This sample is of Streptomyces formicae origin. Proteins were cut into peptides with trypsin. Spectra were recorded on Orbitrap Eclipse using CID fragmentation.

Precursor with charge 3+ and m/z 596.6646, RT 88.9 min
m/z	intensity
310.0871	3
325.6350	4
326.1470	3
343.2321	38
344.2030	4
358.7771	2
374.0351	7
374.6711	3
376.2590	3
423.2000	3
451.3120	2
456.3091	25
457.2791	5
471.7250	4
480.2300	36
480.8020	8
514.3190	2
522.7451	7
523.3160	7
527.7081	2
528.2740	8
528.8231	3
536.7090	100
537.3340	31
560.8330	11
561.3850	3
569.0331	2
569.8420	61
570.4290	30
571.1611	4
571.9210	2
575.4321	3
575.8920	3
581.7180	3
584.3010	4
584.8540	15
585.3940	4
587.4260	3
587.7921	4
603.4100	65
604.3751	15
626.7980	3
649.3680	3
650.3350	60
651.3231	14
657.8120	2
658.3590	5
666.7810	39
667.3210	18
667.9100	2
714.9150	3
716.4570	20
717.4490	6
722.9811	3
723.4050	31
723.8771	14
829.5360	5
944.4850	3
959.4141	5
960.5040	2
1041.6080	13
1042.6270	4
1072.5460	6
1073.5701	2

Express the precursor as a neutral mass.
The neutral mass is 1786.972 Da, from (m/z − 1.00728) × 3.

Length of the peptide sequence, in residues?
Residue count: 13.

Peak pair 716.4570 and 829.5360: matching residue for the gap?
The gap comes to 113.0790. The residue that fits is leucine or isoleucine (L/I), residue mass 113.0841.

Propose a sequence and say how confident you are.
[TMTpro]-AC[Carbamidomethyl]NPPDLLFLPAR (confidence 99%)

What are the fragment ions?
456.31 (y4), 716.46 (y6), 829.54 (y7), 1041.61 (y9), 569.84 (y10²⁺), 376.26 (b1), 650.34 (b3), 1072.55 (b7), 560.83 (y10-H2O²⁺), 717.45 (y6 isotope), 1042.63 (y9 isotope)

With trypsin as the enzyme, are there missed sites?
No, none.

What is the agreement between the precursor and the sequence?
That is an error of -0.3 ppm, since the calculated m/z is 596.6648.